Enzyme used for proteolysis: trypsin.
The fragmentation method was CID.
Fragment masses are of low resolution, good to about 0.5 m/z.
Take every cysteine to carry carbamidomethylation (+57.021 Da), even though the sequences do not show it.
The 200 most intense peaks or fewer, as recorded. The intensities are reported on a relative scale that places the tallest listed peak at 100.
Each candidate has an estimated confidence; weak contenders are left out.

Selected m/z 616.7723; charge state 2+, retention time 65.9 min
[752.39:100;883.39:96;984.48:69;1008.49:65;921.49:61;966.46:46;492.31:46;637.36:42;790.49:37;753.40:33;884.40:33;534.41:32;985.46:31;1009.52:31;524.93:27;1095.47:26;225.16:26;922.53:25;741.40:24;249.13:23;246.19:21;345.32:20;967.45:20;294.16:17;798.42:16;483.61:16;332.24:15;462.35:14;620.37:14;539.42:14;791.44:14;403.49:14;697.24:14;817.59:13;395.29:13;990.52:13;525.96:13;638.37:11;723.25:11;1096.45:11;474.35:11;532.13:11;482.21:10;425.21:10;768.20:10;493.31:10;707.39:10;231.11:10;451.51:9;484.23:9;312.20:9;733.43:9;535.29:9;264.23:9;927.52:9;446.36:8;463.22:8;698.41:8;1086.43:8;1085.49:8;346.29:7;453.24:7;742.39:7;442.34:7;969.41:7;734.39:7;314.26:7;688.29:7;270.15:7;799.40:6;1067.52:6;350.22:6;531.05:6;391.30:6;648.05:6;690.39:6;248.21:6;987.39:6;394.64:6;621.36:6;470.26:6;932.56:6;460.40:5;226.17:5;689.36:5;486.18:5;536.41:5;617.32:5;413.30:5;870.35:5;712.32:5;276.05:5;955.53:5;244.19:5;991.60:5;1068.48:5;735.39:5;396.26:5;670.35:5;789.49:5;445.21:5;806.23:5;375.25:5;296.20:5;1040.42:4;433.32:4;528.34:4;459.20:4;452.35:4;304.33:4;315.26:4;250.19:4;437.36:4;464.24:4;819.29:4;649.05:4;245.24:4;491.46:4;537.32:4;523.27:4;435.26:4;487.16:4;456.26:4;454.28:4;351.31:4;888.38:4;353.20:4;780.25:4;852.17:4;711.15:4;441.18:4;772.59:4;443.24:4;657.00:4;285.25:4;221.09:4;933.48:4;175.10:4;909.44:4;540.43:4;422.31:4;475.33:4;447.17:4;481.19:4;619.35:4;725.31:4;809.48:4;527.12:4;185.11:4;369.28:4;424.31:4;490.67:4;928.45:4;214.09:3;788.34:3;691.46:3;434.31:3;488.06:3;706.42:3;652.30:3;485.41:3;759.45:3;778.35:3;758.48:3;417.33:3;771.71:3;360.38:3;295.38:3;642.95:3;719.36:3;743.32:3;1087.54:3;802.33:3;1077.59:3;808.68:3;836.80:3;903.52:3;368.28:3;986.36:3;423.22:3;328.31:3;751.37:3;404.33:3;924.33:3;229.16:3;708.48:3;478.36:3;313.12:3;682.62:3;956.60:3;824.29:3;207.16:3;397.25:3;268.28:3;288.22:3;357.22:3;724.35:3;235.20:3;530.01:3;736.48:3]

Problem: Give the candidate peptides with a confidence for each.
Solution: M(+15.99)TTMDEYVAR, probability 90%

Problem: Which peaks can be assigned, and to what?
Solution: y1 175.10; y2 246.19; y3 345.32; y5 637.36; y6 752.39; y7 883.39; y8 984.48; y9 1085.49; b2 249.13; b3 350.22; b4 481.19; b6 725.31; b7 888.38; b8 987.39; y5-H2O 619.35; y5-NH3 620.37; y9-H2O 1067.52; b2-H2O 231.11; b3-H2O 332.24; b7-H2O 870.35; b8-H2O 969.41; b9-H2O 1040.42; a2 221.09; a4 453.24; a6 697.24; y5-NH3 isotope 621.36; y5 isotope 638.37; y6 isotope 753.40; y7 isotope 884.40; y8 isotope 985.46

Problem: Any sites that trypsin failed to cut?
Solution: None present.

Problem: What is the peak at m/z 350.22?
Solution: The peak at m/z 350.22 is the ion b3, which here means the first 3 residues (MTT), charge 1+.

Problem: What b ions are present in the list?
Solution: b2, b3, b4, b6, b7 and b8.